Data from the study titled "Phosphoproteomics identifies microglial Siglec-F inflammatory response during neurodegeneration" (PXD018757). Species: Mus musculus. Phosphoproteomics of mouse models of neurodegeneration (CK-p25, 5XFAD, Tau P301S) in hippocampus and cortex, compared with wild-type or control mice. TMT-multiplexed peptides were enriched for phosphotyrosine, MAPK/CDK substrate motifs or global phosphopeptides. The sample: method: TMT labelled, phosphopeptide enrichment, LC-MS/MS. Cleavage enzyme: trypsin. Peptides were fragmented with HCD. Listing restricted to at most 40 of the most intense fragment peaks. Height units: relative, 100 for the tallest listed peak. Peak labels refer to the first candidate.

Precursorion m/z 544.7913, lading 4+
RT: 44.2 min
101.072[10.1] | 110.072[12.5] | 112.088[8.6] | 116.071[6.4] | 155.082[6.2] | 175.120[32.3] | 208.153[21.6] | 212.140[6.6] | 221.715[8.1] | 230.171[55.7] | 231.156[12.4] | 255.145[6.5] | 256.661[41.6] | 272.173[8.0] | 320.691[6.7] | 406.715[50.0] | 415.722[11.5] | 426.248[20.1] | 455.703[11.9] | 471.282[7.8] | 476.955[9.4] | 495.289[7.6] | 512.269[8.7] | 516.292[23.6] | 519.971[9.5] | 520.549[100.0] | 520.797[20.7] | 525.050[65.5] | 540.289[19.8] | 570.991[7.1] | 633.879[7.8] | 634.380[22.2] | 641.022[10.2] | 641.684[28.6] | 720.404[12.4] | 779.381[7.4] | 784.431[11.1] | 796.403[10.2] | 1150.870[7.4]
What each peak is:
101.07  immonium Q
112.09  immonium R-NH3
175.12  y_1
230.17  whole tag
255.15  y_2-NH3
256.66  b_3-H3PO4++
272.17  y_2
320.69  b_4-H3PO4++
406.72  b_6-H3PO4++
426.25  y_4
455.70  b_6++
540.29  y_5
633.88  y_9++
779.38  y_7-NH3
796.40  y_7
Ranked matches:
- [+229.1629]-RGS[+79.9663]QGDIK[+229.1629]QQNGPPR	0.99
Modifications: a TMT 6/10/11-plex tag on the N-terminus, phosphorylation on S3 and a TMT 6/10/11-plex tag on K8 | Chemical formula: C82[13C]8H153N28[15N]2O30P | Calculated mass: 2175.1316 Da | Protein: PDZ and LIM domain protein 5 (Pdlim5, Q8CI51) | Position in protein: 226-240 | Neutral mass: 2175.136 Da